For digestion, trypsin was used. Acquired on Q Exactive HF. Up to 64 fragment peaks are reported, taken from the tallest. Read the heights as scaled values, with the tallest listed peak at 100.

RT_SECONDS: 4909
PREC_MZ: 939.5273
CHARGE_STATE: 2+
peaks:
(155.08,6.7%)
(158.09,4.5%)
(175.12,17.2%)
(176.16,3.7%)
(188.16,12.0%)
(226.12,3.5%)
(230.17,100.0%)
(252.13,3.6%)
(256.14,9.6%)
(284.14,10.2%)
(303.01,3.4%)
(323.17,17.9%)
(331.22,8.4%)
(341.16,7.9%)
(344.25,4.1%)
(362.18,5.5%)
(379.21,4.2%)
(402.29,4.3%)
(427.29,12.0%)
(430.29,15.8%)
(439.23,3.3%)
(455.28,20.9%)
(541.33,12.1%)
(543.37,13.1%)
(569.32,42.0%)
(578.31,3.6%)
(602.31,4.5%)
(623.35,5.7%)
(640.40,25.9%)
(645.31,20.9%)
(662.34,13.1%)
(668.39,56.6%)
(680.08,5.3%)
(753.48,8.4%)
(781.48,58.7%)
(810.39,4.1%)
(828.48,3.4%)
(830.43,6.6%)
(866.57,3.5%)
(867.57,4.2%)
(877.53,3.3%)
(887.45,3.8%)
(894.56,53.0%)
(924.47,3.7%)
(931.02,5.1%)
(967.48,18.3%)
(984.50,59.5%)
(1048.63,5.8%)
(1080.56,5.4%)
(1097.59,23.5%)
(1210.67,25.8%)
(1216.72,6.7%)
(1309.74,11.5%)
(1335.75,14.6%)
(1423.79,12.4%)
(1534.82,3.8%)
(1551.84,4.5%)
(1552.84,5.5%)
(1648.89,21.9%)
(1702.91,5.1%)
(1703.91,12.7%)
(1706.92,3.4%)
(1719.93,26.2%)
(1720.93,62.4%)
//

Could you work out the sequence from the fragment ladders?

Given a precursor m/z of 939.5273 and a charge of 2+, the neutral mass equals 1877.040 Da.

The y series is read from the C-terminus and starts from water plus a proton (19.018):
y1 175.12: +156.10 = R
y3 379.21: +204.09 = a gap (could be F + G, in either order)
y5 662.34: +283.13 = a gap (could be P + W, in either order)
y7 830.43: +168.09 = a gap (could be A + P, in either order)
y8 887.45: +57.02 = G
y9 984.50: +97.05 = P
y10 1097.59: +113.09 = L/I
y11 1210.67: +113.08 = L/I
y12 1309.74: +99.07 = V
y13 1423.79: +114.05 = N
y14 1551.84: +128.05 = Q
Whole peptide (MH+) minus the last y ion: 326.21 = P with the terminal +229.16

b ions in order from the N-terminus, measured from a proton (1.007):
b2 455.28: +454.27 = a gap (could be P + Q, after taking off the terminal +229.16, in either order)
b3 569.32: +114.04 = N
b4 668.39: +99.07 = V
b5 781.48: +113.09 = L/I
b6 894.56: +113.08 = L/I
b8 1048.63: +154.07 = a gap (could be G + P, in either order)
b10 1216.72: +168.09 = a gap (could be A + P, in either order)

These steps get as far as (+229.16)-PQNVLLPG[168.09 Da][283.13 Da][204.09 Da]R, leaving the gaps open. Any L could be I.

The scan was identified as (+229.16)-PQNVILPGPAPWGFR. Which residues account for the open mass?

168.09: PA, 168.090 by calculation
283.13: PW, 283.132 by calculation
204.09: GF, 204.090 by calculation
Calculated mass 1877.051 Da; observed 1877.040 Da.

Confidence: secure
Peak labels: 230.17 whole tag; 984.50 y(9); 781.48 b(5); 668.39 b(4); 894.56 b(6); 569.32 b(3); 640.40 a(4); 1210.67 y(11); 1097.59 y(10); 645.31 y(5)-NH3; 455.28 b(2); 967.48 y(9)-NH3; 323.17 PGPA internal; 175.12 y(1); 662.34 y(5); 1423.79 y(13); 541.33 a(3); 427.29 a(2); 1309.74 y(12); 284.14 PW internal; 256.14 PW-CO internal; 753.48 a(5); 341.16 PWG internal; 155.08 PG internal; 1216.72 b(10); 830.43 y(7); 1048.63 b(8); 362.18 y(3)-NH3; 1552.84 y(14) 13C; 1080.56 y(10)-NH3; 931.02 prec-NH3++; 158.09 y(1)-NH3; 1551.84 y(14); 379.21 y(3); 1534.82 y(14)-NH3; 887.45 y(8); 252.13 PGP internal; 226.12 GPA internal; 866.57 a(6); 877.53 b(6)-NH3